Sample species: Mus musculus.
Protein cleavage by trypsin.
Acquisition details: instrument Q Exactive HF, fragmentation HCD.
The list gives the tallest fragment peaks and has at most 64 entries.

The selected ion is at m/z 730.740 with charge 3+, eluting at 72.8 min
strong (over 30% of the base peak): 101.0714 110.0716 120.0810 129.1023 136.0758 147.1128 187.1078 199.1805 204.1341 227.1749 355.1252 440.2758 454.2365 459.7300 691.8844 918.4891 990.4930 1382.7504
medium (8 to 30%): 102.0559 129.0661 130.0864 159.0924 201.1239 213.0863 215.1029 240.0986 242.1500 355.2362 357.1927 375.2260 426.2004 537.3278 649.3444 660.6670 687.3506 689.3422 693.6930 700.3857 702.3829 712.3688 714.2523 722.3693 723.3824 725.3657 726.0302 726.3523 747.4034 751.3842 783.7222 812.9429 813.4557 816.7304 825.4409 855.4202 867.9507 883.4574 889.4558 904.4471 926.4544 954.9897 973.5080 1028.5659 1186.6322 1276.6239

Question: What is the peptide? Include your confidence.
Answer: LLQPDLQPVSASQLYPRHK
Reliability: firm
Also possible: nothing close

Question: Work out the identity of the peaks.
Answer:
  918.4891 y16^2+
  101.0714 imm(Q)
  199.1805 a2
  1382.7504 y12
  129.1023 y1-H2O
  147.1128 y1
  691.8844 y12^2+
  227.1749 b2
  110.0716 imm(H)
  136.0758 imm(Y)
  440.2758 y3
  537.3278 y4
  130.0864 y1-NH3
  973.5080 y17-H2O^2+
  700.3857 y5
  1186.6322 y10
  355.2362 b3
  747.4034 y13-NH3^2+
  1028.5659 y8

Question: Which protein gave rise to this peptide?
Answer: Dynactin subunit 4 (Dctn4, Q8CBY8), residues 256 to 274.

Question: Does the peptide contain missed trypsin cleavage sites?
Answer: Number missed: 1, directly after R17.